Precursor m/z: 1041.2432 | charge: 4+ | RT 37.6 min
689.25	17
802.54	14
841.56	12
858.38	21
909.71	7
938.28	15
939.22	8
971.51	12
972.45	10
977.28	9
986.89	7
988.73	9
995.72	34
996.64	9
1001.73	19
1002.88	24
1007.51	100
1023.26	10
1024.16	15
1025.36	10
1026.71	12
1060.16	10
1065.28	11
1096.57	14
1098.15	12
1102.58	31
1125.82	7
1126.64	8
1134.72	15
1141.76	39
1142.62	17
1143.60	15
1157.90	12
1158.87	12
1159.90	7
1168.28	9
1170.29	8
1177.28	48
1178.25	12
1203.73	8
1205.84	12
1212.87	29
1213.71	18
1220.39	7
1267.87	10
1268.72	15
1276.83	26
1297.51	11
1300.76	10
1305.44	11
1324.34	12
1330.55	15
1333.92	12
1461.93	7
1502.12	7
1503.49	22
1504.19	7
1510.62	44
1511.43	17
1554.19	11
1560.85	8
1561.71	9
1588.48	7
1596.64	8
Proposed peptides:
- AC(+57.02)LQNSAIIATPEQLQAAYEDGFHQC(+71.04)DAGWLADQTVR (prob. 0.35)
Measured neutral mass: 4160.944 Da
Peak identities: 689.25 y6, 802.54 y7, 988.73 y8, 909.71 y15++, 995.72 y17++, 1060.16 y18++, 1141.76 y19++, 1177.28 y20++, 1212.87 y21++, 1276.83 y22++, 1461.93 y25++, 1510.62 y26++, 1007.51 y26+++, 1560.85 y27++, 1596.64 y28++, 1102.58 y29+++, 858.38 b8, 971.51 b9, 1126.64 b11-NH3

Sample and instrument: Source species: Homo sapiens. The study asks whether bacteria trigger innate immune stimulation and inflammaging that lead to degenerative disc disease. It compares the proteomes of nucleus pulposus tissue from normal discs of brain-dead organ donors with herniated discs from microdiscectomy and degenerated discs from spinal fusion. Recorded for this sample: clinical group: herniated disc. Digestion: trypsin. Spectra were recorded on LTQ Orbitrap Velos using CID fragmentation. Fragment masses are of low resolution, good to about 0.5 m/z.